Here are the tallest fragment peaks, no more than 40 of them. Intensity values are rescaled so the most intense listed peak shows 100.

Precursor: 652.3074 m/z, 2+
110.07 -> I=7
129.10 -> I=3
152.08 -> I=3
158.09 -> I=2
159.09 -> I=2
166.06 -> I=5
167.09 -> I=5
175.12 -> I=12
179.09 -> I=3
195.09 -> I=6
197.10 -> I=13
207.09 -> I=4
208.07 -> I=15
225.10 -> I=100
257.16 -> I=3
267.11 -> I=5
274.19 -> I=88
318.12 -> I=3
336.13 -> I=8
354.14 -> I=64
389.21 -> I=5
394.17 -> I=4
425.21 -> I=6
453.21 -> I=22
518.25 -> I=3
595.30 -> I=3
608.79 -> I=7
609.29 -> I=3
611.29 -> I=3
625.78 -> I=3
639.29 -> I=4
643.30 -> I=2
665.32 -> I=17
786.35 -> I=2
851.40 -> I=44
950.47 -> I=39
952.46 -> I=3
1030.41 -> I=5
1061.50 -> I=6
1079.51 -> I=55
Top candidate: SHEVWFEDVR (near certain, 99%)
Mods: none
Error: +0.7 ppm
Cleavages seen: 9 of 9
From protein: Spore cortex lytic enzyme (BATR1942_00375, A0ABN3Z4V8)
Residues: 370-379
Observed mass: 1302.600 Da
Order taken from the database: none
Labelled peaks:
175.12 y1
274.19 y2
389.21 y3
518.25 y4
665.32 y5
851.40 y6
950.47 y7
1079.51 y8
608.79 y9++
225.10 b2
354.14 b3
453.21 b4
786.35 b6
1030.41 b8
158.09 y1-NH3
257.16 y2-NH3
1061.50 y8-H2O
207.09 b2-H2O
336.13 b3-H2O
197.10 a2
425.21 a4
643.30 parent-H2O++
267.11 int HE
110.07 Imm-H
159.09 Imm-W

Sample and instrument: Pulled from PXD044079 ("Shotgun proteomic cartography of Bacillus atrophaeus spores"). The biological material was derived from Bacillus atrophaeus ATCC 9372. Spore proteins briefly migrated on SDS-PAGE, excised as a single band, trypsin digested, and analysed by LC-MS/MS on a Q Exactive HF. Conditions of this sample: strain: ATCC 9372; material: spores; extract: SDS-PAGE single band, trypsin digest. Enzyme: trypsin. Data acquired on Q Exactive HF.